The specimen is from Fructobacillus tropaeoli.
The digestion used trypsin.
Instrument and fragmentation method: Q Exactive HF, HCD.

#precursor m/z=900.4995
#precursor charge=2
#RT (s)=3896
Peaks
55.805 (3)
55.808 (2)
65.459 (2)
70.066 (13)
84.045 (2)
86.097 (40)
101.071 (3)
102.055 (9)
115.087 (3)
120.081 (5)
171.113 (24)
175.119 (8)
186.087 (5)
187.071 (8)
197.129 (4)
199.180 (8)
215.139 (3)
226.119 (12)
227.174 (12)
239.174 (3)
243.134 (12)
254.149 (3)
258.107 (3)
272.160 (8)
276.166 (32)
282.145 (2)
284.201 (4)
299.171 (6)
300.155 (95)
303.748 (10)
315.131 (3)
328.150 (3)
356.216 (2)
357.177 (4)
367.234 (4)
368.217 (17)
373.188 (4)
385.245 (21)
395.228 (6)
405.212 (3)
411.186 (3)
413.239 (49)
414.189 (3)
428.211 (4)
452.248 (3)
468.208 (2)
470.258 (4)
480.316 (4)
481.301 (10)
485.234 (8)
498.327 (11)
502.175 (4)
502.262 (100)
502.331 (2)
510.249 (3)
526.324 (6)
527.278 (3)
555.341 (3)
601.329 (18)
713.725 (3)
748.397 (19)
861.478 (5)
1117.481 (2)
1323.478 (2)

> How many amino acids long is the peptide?
16 amino acid residues.

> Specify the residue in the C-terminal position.
Arginine (R).

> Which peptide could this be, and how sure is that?
* LGELLGQEVIFVPETR: very strong, 99%

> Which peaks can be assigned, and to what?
[(70.066, "imm. P"), (84.045, "imm. E-18"), (86.097, "imm. L/I"), (101.071, "imm. Q"), (102.055, "imm. E"), (120.081, "imm. F"), (171.113, "b2"), (175.119, "y1"), (186.087, "GQ internal"), (187.071, "GE internal"), (197.129, "VP internal"), (199.180, "LL-28 internal"), (215.139, "EL-28 internal"), (227.174, "LL internal"), (243.134, "EL internal"), (258.107, "QE internal"), (272.160, "a3"), (276.166, "y2"), (282.145, "b3-18"), (299.171, "LGQ internal"), (300.155, "b3"), (315.131, "GQE internal"), (328.150, "PET internal"), (356.216, "ELL internal"), (357.177, "QEV internal"), (385.245, "a4"), (395.228, "b4-18"), (405.212, "y3"), (413.239, "b4"), (428.211, "LGQE internal"), (470.258, "QEVI internal"), (485.234, "y4-17"), (498.327, "a5"), (502.262, "y4"), (526.324, "b5"), (601.329, "y5"), (748.397, "y6"), (861.478, "y7")]

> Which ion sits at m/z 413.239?
The peak at m/z 413.239 belongs to b4, i.e. the first 4 residues (LGEL), charge 1+.